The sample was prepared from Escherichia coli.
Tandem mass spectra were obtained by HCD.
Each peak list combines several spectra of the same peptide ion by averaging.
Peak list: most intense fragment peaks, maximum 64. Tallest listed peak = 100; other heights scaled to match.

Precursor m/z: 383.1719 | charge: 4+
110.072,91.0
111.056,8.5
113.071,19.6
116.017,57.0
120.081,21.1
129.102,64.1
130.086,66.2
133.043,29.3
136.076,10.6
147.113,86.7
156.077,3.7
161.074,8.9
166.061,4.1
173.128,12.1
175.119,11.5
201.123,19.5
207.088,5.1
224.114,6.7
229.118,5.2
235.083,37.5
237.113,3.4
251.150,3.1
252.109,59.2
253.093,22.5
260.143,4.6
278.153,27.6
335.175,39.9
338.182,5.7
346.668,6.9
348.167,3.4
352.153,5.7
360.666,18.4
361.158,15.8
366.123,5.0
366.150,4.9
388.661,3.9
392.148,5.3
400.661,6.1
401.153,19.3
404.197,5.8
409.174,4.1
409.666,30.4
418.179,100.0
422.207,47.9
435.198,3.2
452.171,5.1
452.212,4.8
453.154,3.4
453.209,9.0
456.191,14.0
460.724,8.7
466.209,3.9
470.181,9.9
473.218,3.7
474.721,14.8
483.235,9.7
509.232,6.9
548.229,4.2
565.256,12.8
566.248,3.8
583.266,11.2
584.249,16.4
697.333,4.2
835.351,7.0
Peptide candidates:
1. NHMSLHDLC(cam)SGMK: 0.99
PTMs: carbamidomethylation on C9
Theoretical neutral mass: 1528.6585 Da
Intensity explained: 76%
Backbone bonds with an ion: 10 of 12
From protein: Phosphoglucosamine mutase (glmM, P31120)
Protein positions: 355-367
Taxon: Escherichia coli
Order not shown by the fragments: N1-H2, M3-S4
Labelled peaks:
418.18 → b7++
110.07 → imm(H)
147.11 → y1
130.09 → y1-NH3
129.10 → y1-H2O
252.11 → b2
422.21 → y4
335.18 → y3
235.08 → b2-NH3
409.67 → b7-NH3++
133.04 → imm(C(cam))
278.15 → y2
253.09 → internal HD
201.12 → internal SL
360.67 → b6++
361.16 → internal LC(cam)S
474.72 → b8++
565.26 → b5-H2O
173.13 → internal SL-CO
583.27 → b5
470.18 → b4
453.21 → internal SLHD
835.35 → b7
224.11 → a2
404.20 → y4-H2O
352.15 → b6-NH3++
338.18 → internal SLH
229.12 → internal DL
452.17 → b4-H2O
366.12 → b3-NH3
260.14 → y2-H2O
409.17 → b7-H2O++
466.21 → b8-NH3++
348.17 → y6++
453.15 → b4-NH3
251.15 → internal LH